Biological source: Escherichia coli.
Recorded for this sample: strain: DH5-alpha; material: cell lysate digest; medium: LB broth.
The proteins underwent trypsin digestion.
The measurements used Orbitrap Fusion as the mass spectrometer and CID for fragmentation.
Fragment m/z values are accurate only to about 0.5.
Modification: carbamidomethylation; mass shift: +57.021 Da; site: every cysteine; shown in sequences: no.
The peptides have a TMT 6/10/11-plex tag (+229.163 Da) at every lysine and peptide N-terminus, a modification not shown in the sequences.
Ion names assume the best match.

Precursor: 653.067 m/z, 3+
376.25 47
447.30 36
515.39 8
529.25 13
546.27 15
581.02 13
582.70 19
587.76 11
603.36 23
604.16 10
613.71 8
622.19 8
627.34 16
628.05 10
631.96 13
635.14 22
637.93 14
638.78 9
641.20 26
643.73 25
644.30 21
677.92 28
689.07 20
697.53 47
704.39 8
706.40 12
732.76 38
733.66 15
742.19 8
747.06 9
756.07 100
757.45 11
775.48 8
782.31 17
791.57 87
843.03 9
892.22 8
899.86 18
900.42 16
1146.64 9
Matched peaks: 376.25 is y1; 447.30 is y2; 529.25 is b3; 546.27 is y3; 603.36 is y4; 627.34 is b11^2; 677.92 is b12^2; 697.53 is b13-H2O^2; 704.39 is y5; 747.06 is b14-H2O^2; 756.07 is b14^2; 757.45 is y6-H2O; 775.48 is y6; 791.57 is b15^2
Proposed peptide: LVSEPGVGTIATGVAK 90%
Elemental formula: C82[13C]8H155N19[15N]2O26
Theoretical neutral mass: 1956.1661 Da
Bonds covered: 7 of 15
Species: Escherichia coli